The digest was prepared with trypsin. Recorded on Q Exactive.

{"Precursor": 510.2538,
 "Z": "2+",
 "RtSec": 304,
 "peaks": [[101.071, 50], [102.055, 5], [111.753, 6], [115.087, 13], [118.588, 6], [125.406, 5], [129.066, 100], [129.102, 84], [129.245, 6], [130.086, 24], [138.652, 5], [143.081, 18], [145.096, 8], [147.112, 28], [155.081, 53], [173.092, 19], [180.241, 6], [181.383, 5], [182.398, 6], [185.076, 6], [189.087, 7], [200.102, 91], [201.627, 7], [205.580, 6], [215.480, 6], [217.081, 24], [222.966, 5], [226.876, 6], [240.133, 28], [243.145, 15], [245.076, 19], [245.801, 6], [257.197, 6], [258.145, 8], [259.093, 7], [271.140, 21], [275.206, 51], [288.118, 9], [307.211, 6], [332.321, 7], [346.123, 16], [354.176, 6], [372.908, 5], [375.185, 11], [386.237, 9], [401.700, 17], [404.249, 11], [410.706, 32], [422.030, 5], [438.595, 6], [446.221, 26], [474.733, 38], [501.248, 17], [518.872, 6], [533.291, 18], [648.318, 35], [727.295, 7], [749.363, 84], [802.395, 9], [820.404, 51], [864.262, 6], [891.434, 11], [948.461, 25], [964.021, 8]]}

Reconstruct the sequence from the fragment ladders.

The precursor sits at m/z 510.2538 with charge 2+, so the neutral mass is 1018.493 Da.

We read the y series from the C-terminus, starting from water plus a proton (19.018):
y1 147.112: +128.094 = K
y2 275.206: +128.094 = K
y3 404.249: +129.043 = E
y4 533.291: +129.042 = E
y5 648.318: +115.027 = D
y6 749.363: +101.045 = T
y7 820.404: +71.041 = A
y8 891.434: +71.030 = A
y9 948.461: +57.027 = G
Between the last y ion and the whole peptide (MH+): 71.04 = A

b series, read from the N-terminus, starting from a proton (1.007):
b ion 129.066: +128.059 = perhaps Q, or A + G (order unknown)
b ion 200.102: +71.036 = A
b ion 271.140: +71.038 = A

AGAATDEEKK is the matched peptide, and its calculated mass is 1018.493 Da.

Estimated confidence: 99%
Assigned peaks: 147.112 is y1, 275.206 is y2, 404.249 is y3, 533.291 is y4, 648.318 is y5, 749.363 is y6, 375.185 is y6++, 820.404 is y7, 410.706 is y7++, 891.434 is y8, 446.221 is y8++, 948.461 is y9, 474.733 is y9++, 129.066 is b2, 200.102 is b3, 271.140 is b4, 129.102 is y1-H2O, 130.086 is y1-NH3, 257.197 is y2-H2O, 386.237 is y3-H2O, 802.395 is y7-H2O, 401.700 is y7-H2O++, 354.176 is b5-H2O, 101.071 is a2, 243.145 is a4, 501.248 is parent-H2O++, 115.087 is internal-AA-CO, 143.081 is internal-AA, 145.096 is internal-AT-CO, 155.081 is internal-AT-H2O, 173.092 is internal-AT, 189.087 is internal-TD-CO, 217.081 is internal-TD, 240.133 is internal-EK-H2O, 245.076 is internal-DE, 258.145 is internal-EK, 259.093 is internal-EE, 288.118 is internal-ATD, 346.123 is internal-TDE, 102.055 is Imm-E